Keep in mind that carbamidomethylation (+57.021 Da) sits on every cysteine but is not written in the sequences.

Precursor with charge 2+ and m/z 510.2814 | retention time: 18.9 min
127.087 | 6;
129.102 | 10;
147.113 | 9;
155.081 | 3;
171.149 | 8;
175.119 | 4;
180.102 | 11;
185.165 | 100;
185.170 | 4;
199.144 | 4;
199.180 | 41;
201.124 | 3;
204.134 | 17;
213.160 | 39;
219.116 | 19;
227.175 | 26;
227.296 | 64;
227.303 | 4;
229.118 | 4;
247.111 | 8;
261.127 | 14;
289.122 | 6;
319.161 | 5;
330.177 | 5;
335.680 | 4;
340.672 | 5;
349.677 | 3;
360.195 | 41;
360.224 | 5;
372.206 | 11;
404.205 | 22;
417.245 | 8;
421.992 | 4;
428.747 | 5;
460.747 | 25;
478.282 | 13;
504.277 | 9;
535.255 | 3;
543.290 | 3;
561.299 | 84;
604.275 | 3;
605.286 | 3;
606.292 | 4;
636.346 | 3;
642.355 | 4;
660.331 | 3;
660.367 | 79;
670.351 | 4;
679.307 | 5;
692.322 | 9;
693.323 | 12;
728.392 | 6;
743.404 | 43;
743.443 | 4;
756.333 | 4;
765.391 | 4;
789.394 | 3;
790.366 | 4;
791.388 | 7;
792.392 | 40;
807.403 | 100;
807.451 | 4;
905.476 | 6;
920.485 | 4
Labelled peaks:
147.113  y1
204.134  y2
360.224  y4
417.245  y5
504.277  y6
561.299  y7
660.367  y8
807.403  y9
404.205  y9++
920.485  y10
460.747  y10++
213.160  b2
360.195  b3
129.102  y1-H2O
543.290  y7-H2O
642.355  y8-H2O
743.404  y9-CH4SO
789.394  y9-H2O
372.206  y9-CH4SO++
428.747  y10-CH4SO++
185.165  a2
478.282  precursor-CH4SO++
219.116  int(M[Oxidation]V-CO)
247.111  int(M[Oxidation]V)
261.127  int(IM[Oxidation])
Peptide call: VIM[Oxidation]VGSGGVGK
ID confidence: 99%
Not ruled out: -
Molecular formula: C43H78N12O14S | Precursor error: +0.1 ppm | Intensity explained: 66% | Backbone bonds with an ion: 9 of 10 | Precursor neutral mass: 1018.548 Da | Order not fixed by the main ion series: G8-V9

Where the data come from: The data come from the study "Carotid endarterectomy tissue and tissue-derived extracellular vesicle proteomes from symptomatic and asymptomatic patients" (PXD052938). The origin of the sample is Homo sapiens. The digestion used trypsin. MS/MS on Orbitrap Exploris 480, fragmentation by HCD.